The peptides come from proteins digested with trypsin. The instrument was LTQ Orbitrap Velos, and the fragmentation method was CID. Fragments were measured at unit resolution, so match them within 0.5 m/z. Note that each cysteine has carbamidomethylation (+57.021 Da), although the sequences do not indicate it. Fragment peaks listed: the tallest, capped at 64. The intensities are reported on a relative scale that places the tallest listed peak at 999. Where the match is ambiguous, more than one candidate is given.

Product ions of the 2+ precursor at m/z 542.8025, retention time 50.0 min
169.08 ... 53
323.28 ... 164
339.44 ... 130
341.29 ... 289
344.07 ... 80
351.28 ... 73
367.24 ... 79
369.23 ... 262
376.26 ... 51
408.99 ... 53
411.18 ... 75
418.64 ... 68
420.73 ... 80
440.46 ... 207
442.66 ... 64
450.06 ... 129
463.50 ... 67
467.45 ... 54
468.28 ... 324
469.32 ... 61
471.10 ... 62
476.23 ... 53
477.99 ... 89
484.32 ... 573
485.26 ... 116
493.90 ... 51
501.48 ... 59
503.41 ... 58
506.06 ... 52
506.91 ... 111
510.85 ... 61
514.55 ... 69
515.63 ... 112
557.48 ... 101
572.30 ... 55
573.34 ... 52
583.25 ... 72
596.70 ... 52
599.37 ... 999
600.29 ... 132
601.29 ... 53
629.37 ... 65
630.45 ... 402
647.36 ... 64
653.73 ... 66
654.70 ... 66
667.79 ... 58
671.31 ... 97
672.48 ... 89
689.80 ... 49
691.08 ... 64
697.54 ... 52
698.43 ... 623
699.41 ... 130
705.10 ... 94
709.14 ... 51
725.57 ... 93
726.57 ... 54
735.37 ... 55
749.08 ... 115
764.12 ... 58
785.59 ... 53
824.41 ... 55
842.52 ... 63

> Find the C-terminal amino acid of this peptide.
It is arginine (R).

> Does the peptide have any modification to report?
None to report.

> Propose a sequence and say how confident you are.
1. EGSIVDPLVR: confident, 99%

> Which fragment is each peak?
169.08 is b2-H2O | 369.23 is b4-H2O or y3-H2O | 450.06 is y8++ | 468.28 is b5-H2O | 469.32 is b5-H2O isotope | 484.32 is y4 | 485.26 is y4 isotope | 583.25 is b6-H2O | 599.37 is y5 | 600.29 is y5 isotope | 698.43 is y6 | 699.41 is y6 isotope

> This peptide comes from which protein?
1-phosphatidylinositol 4,5-bisphosphate phosphodiesterase delta-4 (PLCD4, Q8SPR7), residues 657 to 666; the same sequence is also encoded elsewhere (other genes: 2).

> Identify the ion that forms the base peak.
m/z 599.37 = y5; the last 5 residues (DPLVR), charge 1+.